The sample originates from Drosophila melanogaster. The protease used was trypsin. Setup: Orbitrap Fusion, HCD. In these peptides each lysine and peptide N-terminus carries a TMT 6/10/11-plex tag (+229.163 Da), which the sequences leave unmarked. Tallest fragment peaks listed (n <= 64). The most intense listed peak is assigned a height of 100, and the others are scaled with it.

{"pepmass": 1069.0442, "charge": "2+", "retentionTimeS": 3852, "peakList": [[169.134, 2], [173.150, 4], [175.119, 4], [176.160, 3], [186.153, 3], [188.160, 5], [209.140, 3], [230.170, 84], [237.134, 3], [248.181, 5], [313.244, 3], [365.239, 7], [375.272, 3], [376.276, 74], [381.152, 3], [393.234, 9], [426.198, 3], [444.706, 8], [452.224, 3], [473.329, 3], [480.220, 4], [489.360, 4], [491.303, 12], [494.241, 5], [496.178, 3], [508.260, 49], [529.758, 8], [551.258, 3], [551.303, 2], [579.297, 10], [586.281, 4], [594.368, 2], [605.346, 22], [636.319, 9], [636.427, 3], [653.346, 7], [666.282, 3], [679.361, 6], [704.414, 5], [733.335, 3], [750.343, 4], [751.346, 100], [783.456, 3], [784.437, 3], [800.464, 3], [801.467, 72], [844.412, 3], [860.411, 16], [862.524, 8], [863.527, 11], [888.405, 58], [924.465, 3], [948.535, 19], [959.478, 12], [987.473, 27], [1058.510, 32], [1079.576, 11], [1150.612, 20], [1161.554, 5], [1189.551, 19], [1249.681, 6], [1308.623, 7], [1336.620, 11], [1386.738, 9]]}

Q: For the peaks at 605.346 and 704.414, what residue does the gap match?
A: The step is 99.068; valine (V) has residue mass 99.068 and matches it.

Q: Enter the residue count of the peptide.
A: It contains 15 residues.

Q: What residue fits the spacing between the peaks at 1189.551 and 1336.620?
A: The spacing comes out at 147.069. That corresponds to phenylalanine (F), residue mass 147.068.

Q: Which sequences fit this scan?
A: {"YDAGDHVAMFPVNDK": "99%"}

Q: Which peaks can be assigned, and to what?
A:
y1 376.276
y2 491.303
y3 605.346
y4 704.414
y5 801.467
y6 948.535
y7 1079.576
y8 1150.612
y9 1249.681
y10 1386.738
b1 393.234
b2 508.260
b3 579.297
b4 636.319
b5 751.346
b6 888.405
b7 987.473
b7^2 494.241
b8 1058.510
b8^2 529.758
b9 1189.551
b10 1336.620
y5-18 783.456
y5-17 784.437
b5-18 733.335
a1 365.239
a3 551.303
a6 860.411
a7 959.478
a9 1161.554
a10 1308.623
internal-HV-28 209.140
internal-HV 237.134
internal-AGDH 381.152
internal-PVND 426.198
whole tag 230.170

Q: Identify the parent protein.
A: NADPH--cytochrome P450 reductase (Cpr, Q27597), residues 318 to 332; number of other genes with the same peptide: 2.

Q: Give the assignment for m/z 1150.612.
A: For m/z 1150.612, the assignment is y8: the last 8 residues (AMFPVNDK), charge 1+.

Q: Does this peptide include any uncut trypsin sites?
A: Zero missed sites.

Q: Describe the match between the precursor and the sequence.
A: Taking 1069.0431 as the calculated m/z, the error equals +1.1 ppm.